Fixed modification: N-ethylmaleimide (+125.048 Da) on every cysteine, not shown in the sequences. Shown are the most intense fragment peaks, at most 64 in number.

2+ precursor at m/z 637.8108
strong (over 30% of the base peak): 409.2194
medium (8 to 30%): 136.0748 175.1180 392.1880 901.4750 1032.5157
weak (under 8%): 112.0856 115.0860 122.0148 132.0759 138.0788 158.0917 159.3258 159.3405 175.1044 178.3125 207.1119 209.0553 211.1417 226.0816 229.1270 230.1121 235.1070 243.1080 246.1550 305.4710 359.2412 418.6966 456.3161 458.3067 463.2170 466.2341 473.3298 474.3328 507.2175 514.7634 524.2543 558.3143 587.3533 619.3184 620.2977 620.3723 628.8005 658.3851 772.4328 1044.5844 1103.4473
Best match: NQMENAEVALR
Match confidence: secure, 99%
Modified residues: none; Residues whose order the peaks leave open: N1-Q2, A9-L10
Peak assignments:
  175.1180 y1
  359.2412 y3
  458.3067 y4
  587.3533 y5
  658.3851 y6
  772.4328 y7
  901.4750 y8
  1032.5157 y9
  243.1080 b2
  158.0917 y1-NH3
  226.0816 b2-NH3
  628.8005 prec-H2O++
  112.0856 immonium R-NH3

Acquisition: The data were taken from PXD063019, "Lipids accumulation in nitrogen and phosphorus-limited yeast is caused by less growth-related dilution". Species listed for the study: Yarrowia lipolytica and Rhodotorula toruloides. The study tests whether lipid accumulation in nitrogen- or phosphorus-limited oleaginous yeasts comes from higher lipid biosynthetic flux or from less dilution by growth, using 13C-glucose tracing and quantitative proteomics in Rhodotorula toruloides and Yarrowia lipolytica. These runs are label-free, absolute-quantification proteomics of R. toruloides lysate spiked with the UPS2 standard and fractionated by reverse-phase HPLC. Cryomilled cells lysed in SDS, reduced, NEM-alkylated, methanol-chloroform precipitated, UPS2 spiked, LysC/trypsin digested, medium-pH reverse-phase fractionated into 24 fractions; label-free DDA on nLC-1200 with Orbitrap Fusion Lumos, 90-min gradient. The peptides come from proteins digested with trypsin. The spectra were recorded with HCD fragmentation.